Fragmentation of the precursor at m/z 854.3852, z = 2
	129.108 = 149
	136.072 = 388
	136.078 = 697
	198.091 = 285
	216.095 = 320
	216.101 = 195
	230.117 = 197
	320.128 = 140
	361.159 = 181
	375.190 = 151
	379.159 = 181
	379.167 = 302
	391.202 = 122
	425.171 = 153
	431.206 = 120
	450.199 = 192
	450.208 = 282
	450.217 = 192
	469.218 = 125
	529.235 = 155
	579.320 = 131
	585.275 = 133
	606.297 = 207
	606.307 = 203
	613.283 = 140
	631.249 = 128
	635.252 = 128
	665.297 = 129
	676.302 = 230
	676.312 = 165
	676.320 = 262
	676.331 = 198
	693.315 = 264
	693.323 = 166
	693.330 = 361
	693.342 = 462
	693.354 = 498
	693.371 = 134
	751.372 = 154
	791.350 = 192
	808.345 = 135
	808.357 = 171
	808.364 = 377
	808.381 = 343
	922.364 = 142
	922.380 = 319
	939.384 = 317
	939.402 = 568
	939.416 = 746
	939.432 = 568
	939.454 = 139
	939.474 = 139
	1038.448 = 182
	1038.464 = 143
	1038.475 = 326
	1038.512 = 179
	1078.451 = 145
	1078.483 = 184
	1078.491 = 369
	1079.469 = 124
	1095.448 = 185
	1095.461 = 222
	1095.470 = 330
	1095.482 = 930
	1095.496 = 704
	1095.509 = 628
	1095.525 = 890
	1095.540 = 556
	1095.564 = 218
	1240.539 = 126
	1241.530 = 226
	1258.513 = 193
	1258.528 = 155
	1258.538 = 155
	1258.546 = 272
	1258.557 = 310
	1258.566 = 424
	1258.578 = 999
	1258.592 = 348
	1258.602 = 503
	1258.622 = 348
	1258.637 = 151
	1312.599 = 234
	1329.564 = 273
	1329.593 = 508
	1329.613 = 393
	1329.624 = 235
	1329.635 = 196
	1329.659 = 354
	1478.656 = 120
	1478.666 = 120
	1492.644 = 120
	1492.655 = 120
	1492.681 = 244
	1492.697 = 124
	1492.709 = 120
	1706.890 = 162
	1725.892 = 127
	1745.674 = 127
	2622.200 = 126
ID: NTYAYGVMDSGYRPN (99%)
Modifications: none
Chemical formula: C74H106N20O25S
Theoretical neutral mass: 1706.7359 Da
Mass error: +11.7 ppm
Bond coverage: 10 of 14
Source protein: Proteasome subunit beta type-8 (PSMB8, P28062)
Position in protein: 204-218
Neutral mass: 1706.756 Da
Residues whose order the peaks leave open: N1-T2, G11-R13, P14-N15
Fragment annotation:
m/z 1095.482: y10
m/z 136.078: immonium Y
m/z 939.402: y8
m/z 1329.593: y12
m/z 693.330: y6
m/z 216.095: b2
m/z 922.380: y8-NH3
m/z 1258.557: y11
m/z 198.091: b2-H2O
m/z 676.302: y6-NH3
m/z 1241.530: y11-NH3
m/z 606.297: y5
m/z 230.117: y2
m/z 450.199: b4
m/z 791.350: y7-NH3
m/z 361.159: b3-H2O
m/z 379.159: b3
m/z 808.357: y7
m/z 1078.451: y10-NH3
m/z 1038.464: y9
m/z 665.297: y12 2+
m/z 1240.539: y11-H2O
m/z 1079.469: y10-NH3 iso1
m/z 391.202: internal-AYGV
m/z 1492.655: y13
m/z 1478.656: b13

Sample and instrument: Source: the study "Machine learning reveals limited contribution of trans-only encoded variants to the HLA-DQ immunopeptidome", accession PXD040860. This sample is of Homo sapiens origin. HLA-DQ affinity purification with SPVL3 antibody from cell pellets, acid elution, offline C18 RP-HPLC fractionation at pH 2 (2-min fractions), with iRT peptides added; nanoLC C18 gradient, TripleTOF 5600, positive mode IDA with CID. Conditions of this sample: run type: fraction series; strain: IHW09063; material: HLA-homozygous B lymphoblastoid cells; medium: RPMI with 15% fetal bovine serum and sodium pyruvate; extract: HLA-DQ-bound peptides (SPVL3 antibody affinity eluate); fraction: RP-HPLC fraction 20. The peptides were not produced by a protease digestion step. Instrument = TripleTOF 5600.